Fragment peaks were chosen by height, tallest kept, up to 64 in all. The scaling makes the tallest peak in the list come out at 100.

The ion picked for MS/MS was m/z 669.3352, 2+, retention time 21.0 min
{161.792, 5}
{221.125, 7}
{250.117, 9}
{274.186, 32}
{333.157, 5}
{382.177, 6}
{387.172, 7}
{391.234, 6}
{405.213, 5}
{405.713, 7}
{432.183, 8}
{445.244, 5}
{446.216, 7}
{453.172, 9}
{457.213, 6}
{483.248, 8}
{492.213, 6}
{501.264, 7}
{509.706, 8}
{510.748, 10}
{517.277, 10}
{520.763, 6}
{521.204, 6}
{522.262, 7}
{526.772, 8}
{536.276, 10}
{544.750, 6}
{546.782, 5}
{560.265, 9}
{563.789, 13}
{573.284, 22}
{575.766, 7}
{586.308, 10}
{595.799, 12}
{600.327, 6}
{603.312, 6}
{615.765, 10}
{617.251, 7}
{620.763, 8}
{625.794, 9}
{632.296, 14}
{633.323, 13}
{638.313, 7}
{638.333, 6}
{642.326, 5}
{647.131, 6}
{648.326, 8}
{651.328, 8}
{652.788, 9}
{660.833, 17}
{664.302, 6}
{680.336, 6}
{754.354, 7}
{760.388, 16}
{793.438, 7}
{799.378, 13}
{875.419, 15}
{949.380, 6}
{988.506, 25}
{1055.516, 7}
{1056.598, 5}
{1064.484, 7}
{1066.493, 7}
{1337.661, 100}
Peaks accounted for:
| m/z | ion |
|---|---|
| 1337.661 | precursor |
| 274.186 | y2 |
| 988.506 | y8 |
| 573.284 | b10-H2O++ |
| 660.833 | precursor-NH3++ |
| 760.388 | y6 |
| 875.419 | y7 |
| 632.296 | y5 |
| 595.799 | y10++ |
| 536.276 | y9-H2O++ |
| 517.277 | y4 |
| 560.265 | b5-H2O |
| 1064.484 | b9 |
| 221.125 | a2 |
| 445.244 | b4-H2O |
Interpretation: FTTLDKDQDVR (very strong)
PTMs: none
Precursor error: -4.8 ppm
Explained intensity: 46%
Measured neutral mass: 1336.656 Da

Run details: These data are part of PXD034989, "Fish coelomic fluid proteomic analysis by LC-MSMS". The proteins were cleaved with trypsin. Spectra were acquired on timsTOF Pro.